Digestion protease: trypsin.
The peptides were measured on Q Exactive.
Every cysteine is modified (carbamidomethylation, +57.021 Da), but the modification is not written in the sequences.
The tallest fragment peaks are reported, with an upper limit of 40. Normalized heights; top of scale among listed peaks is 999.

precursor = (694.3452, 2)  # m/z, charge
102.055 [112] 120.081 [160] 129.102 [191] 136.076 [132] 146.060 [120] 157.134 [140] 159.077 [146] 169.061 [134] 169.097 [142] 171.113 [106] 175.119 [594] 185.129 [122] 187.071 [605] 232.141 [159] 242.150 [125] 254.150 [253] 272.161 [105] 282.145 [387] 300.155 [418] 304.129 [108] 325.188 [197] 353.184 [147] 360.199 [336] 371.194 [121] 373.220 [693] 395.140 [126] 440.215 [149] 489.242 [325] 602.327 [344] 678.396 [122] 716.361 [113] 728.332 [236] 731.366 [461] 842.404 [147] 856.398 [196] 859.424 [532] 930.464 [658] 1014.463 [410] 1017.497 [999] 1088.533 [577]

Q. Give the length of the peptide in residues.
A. Residue count: 13.

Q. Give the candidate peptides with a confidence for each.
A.
* EGLASAQELEQGR	near certain

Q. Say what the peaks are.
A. y1 at 175.119 | y2 at 232.141 | y3 at 360.199 | y4 at 489.242 | y5 at 602.327 | y6 at 731.366 | y7 at 859.424 | y8 at 930.464 | y9 at 1017.497 | y10 at 1088.533 | b2 at 187.071 | b3 at 300.155 | b4 at 371.194 | y7-NH3 at 842.404 | b2-H2O at 169.061 | b3-H2O at 282.145 | b4-H2O at 353.184 | b5-H2O at 440.215 | a1 at 102.055 | a2 at 159.077 | a3 at 272.161 | internal LA-CO at 157.134 | internal GL at 171.113 | internal LA at 185.129 | internal GLA at 242.150